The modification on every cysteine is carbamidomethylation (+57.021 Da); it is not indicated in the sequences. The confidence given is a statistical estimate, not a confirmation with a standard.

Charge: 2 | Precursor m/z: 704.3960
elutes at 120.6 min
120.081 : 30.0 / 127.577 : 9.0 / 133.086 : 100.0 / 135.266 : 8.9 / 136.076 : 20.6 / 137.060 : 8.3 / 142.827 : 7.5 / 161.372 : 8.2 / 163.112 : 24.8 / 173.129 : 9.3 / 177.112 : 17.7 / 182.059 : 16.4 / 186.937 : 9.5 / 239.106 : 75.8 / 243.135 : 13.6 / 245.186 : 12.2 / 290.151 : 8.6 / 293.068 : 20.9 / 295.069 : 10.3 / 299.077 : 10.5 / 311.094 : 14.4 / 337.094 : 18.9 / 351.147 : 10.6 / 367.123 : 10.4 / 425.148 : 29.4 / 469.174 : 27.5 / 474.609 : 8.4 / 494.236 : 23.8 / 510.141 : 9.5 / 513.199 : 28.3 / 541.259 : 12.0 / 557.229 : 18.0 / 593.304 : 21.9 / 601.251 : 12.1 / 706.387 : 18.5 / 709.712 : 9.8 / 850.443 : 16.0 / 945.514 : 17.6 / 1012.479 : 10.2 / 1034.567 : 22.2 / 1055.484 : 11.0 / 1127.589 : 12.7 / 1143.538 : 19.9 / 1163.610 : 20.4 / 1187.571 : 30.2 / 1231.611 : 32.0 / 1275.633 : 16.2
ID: DGALHVIGSLAEIL 90%
Mods: none; Monoisotopic mass: 1406.7769 Da; Intensity explained: 17%; Bond coverage: 6 of 13; From protein: Importin-8 (IPO8, O15397); Location: 431-444; Measured neutral mass: 1406.777 Da; Order not fixed by the main ion series: D1-H5, G8-S9, L10-A11
Peak identities:
y2 245.186
b5 494.236
b6 593.304
b7 706.387
b9 850.443
b10-H2O 945.514
b11 1034.567
b12 1163.610

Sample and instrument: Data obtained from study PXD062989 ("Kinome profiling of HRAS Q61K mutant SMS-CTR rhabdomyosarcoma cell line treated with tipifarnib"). The sample derives from Homo sapiens. Conditions of this sample: strain: SMS-CTR; material: rhabdomyosarcoma cell line; genotype: HRAS Q61K mutant; extract: multiplexed kinase inhibitor bead enrichment. The digestion used trypsin. The spectra come from Q Exactive HF, and fragmentation was by HCD.